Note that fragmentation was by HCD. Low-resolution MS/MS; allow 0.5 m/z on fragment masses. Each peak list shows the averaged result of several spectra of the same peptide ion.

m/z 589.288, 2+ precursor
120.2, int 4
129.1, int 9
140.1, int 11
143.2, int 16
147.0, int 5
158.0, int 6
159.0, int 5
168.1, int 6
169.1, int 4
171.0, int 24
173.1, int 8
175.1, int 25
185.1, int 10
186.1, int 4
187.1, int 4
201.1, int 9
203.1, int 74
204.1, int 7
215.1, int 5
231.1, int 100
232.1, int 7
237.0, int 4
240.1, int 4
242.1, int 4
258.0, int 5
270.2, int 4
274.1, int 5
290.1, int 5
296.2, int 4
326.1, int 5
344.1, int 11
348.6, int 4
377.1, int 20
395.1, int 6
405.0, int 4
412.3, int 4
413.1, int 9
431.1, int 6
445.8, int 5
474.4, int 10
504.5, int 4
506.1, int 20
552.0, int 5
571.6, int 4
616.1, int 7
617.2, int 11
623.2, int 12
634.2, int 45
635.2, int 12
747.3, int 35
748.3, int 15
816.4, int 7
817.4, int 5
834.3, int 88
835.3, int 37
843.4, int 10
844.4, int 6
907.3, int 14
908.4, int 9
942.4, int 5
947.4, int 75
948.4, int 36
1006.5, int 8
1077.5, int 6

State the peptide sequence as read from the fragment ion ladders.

The neutral mass calculated from the precursor m/z 589.288 and charge 2+ is 1176.561 Da.

The y-ion series, read from the C-terminus, with a start of 19.018 (water plus a proton):
y1 175.1: +156.1 = R
y2 290.1: +115.0 = D
y3 377.1: +87.0 = S
y4 506.1: +129.0 = E
y5 634.2: +128.1 = K/Q
y6 747.3: +113.1 = L/I
y7 834.3: +87.0 = S
y8 947.4: +113.1 = L/I
Remainder from the last y ion to MH+: 230.2 = a gap that fits D + D, or E + T, or M + V (order open)

Reading from the N-terminal end, the b series starts at a proton (1.007):
b2 231.1: +230.1 = a gap that fits D + D, or E + T, or M + V (order open)
b3 344.1: +113.0 = L/I
b4 431.1: +87.0 = S

Putting the steps together: {230.1}LSL(K/Q)ESDR. This is not a full sequence. I and L are not distinguished.

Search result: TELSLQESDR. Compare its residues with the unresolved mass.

230.1: TE, 230.090 by calculation
Calculated mass 1176.562 Da; observed 1176.561 Da.

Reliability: 0.99
Peak identities: y1-NH3 158.0, y1 175.1, a2 203.1, b2 231.1, y2 290.1, b3-H2O 326.1, b3 344.1, y3 377.1, b4-H2O 413.1, b4 431.1, y8^2+ 474.4, y4 506.1, y5-H2O 616.1, y5-NH3 617.2, y5 634.2, y5 isotope 635.2, y6 747.3, y6 isotope 748.3, y7-H2O 816.4, y7 834.3, y7 isotope 835.3, y8 947.4, y8 isotope 948.4